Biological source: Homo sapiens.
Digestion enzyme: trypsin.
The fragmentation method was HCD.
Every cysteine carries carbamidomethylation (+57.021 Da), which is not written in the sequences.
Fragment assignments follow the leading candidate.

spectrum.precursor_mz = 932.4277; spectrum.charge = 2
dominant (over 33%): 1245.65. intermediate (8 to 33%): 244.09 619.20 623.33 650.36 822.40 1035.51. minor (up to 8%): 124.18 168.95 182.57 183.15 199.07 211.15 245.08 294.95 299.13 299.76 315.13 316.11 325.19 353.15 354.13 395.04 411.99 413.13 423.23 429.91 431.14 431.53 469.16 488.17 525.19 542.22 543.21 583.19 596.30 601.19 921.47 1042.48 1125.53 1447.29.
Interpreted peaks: y3 (423.23), y6 (650.36), y8 (822.40), y9 (921.47), y10 (1035.51), y12 (1245.65), y12^2+ (623.33), b2 (245.08), b3 (316.11), b4 (431.14), b5 (488.17), b6 (619.20), b4-H2O (413.13), b6-H2O (601.19), int PI-CO (183.15), int PI (211.15), int ADG (244.09), int PIN (325.19)
Assignment: N[+0.9840]EADGMPINVGDGGLFEK - 0.99
Modified residues: deamidation on N1; Chemical formula: C79H122N20O30S; Explained intensity: 73%; Organism: Homo sapiens; Observed mass: 1862.841 Da; Order not fixed by the main ion series: N1-E2, P7-I8, G11-D12, G13-L15, F16-K18